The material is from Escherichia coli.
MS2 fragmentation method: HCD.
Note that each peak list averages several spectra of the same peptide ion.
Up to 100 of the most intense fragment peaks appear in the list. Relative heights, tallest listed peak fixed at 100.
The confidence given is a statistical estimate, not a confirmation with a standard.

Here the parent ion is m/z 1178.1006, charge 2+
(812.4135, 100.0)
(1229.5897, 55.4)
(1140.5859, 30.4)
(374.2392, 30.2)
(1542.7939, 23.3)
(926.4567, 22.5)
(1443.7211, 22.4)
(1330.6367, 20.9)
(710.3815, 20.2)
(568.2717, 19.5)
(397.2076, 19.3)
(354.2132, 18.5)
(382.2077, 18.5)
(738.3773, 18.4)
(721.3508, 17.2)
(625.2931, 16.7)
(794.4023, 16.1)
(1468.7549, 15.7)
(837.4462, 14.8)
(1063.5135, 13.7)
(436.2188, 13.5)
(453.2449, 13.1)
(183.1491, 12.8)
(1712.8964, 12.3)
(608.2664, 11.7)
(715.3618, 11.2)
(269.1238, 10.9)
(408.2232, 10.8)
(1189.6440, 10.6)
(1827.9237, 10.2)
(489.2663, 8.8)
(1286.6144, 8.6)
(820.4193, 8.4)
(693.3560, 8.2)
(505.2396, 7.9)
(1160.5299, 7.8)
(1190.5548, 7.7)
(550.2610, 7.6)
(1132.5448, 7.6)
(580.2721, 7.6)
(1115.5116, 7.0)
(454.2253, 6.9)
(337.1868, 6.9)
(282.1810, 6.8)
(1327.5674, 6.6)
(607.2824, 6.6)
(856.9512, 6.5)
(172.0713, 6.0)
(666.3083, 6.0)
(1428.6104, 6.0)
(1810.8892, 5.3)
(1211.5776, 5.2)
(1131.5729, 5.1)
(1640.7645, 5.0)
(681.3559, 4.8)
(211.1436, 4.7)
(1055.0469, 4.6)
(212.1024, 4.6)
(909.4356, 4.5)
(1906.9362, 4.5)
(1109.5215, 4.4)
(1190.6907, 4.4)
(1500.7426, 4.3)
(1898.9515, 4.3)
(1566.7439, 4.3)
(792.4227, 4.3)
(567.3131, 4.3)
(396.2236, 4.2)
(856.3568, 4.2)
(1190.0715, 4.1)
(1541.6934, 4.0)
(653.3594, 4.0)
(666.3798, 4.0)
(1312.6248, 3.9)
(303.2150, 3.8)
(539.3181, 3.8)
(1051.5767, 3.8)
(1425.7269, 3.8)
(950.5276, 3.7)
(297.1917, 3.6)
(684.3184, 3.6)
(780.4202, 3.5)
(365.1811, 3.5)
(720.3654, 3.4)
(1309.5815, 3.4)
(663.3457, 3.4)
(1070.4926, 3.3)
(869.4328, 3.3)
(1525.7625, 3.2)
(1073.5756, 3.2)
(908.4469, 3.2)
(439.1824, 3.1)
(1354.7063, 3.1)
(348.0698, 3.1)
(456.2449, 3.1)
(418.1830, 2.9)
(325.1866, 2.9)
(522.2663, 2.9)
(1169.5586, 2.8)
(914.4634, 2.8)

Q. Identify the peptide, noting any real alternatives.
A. [+57.0215]-GGPLADGIVIT[+57.0215]PSHNPPEDGGIK
Est. probability: 0.98

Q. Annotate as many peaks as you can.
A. 812.41 y8, 1229.59 y12-H2O, 374.24 y4, 926.46 y9, 710.38 a8, 568.27 b6, 397.21 internal-PLAD, 354.21 a4, 382.21 b4, 738.38 b8, 625.29 b7, 794.40 y8-H2O, 837.45 b9, 1063.51 y10, 453.24 b5, 183.15 internal-PL-CO, 1712.90 y16-H2O, 715.36 y7, 269.12 b3, 489.27 y5, 550.26 b6-H2O, 1132.54 y11-H2O, 454.23 internal-PLADG, 282.18 internal-PLA, 607.28 b7-H2O, 856.95 y16-H2O^2, 172.07 b2, 211.14 internal-PL, 212.10 internal-NP, 909.44 y9-NH3, 1500.74 y14-H2O, 567.31 internal-PLADGI, 950.53 b10, 720.37 b8-H2O, 1525.76 b15-H2O, 908.45 y9-H2O, 439.18 internal-PPED, 456.24 internal-IT[+57.0215]PS

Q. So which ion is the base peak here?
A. At m/z 812.4135 the ion is y8, which denotes the last 8 residues (PPEDGGIK), charge 1+.

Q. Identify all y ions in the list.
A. y4, y5, y7, y8, y9 and y10.

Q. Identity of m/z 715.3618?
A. Peak m/z 715.3618 -> y7: the last 7 residues (PEDGGIK), charge 1+.

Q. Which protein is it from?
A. Phosphoglucomutase (pgm, P36938), residues 134 to 156.